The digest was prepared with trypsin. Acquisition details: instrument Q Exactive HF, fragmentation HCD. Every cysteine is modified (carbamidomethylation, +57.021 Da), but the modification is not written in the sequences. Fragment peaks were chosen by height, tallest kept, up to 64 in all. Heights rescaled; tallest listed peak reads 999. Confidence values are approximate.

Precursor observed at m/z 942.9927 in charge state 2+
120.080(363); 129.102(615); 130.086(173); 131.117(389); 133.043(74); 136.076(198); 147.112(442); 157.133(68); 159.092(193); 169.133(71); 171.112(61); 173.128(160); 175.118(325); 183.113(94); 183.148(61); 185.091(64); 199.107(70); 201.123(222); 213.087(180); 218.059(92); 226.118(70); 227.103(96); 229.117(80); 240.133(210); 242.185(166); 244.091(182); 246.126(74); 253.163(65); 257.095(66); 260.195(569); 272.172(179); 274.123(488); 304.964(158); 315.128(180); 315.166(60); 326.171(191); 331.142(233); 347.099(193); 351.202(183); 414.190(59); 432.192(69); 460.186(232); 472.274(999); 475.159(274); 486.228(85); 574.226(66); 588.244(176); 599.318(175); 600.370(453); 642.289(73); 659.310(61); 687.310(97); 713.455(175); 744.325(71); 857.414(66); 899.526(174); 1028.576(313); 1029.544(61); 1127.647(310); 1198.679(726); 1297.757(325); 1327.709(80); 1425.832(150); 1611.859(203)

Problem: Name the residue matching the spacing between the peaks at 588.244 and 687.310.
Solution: Spacing 99.066 -> valine (V), residue mass 99.068.

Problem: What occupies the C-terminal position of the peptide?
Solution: It is lysine (K).

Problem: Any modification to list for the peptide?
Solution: No, there is none to report.

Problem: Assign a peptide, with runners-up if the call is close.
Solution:
  LCGEQVAVEWLKPDLK (0.99)

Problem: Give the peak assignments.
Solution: 129.102 = y1-H2O | 130.086 = y1-NH3 | 133.043 = imm C(cam) | 147.112 = y1 | 159.092 = imm W | 171.112 = int. VA | 185.091 = int. PD-CO | 201.123 = int. VE-CO | 213.087 = int. PD | 218.059 = int. CG | 229.117 = int. VE | 242.185 = y2-H2O | 246.126 = a2 | 260.195 = y2 | 274.123 = b2 | 315.128 = int. GEQ | 326.171 = int. PDL | 331.142 = b3 | 347.099 = int. CGE | 432.192 = a4 | 460.186 = b4 | 472.274 = y4 | 475.159 = int. CGEQ | 588.244 = b5 | 600.370 = y5 | 687.310 = b6 | 713.455 = y6 | 857.414 = b8 | 899.526 = y7 | 1028.576 = y8 | 1127.647 = y9 | 1198.679 = y10 | 1297.757 = y11 | 1611.859 = y14

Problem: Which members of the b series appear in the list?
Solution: b2, b3, b4, b5, b6 and b8.